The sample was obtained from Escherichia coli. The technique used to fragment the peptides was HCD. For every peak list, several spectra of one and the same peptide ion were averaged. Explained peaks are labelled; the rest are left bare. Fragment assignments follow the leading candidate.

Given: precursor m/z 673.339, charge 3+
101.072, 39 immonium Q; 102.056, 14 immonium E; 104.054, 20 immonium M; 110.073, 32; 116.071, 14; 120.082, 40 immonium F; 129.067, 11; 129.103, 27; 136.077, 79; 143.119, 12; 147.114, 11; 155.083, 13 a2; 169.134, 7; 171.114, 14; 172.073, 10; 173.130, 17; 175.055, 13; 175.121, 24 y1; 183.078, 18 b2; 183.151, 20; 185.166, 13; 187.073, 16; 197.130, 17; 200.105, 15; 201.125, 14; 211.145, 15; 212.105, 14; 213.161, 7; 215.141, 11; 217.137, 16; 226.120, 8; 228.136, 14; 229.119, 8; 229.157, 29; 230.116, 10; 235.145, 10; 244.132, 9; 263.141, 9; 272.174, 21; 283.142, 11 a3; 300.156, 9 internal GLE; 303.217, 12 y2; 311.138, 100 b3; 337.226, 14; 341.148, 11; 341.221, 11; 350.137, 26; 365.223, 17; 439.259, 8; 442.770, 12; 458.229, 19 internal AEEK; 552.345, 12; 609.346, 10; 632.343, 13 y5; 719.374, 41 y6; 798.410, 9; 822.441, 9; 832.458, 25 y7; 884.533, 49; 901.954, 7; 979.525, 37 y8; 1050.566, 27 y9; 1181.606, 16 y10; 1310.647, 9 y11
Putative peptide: Q(-17.03)AQINGLEMAFLSAEEKR
P(correct): 0.99
Could also be: -
Modifications: cyclisation to pyroglutamate on Q1
Molecular formula: C87H140N24O29S
Monoisotopic mass: 2016.9939 Da
Species: Escherichia coli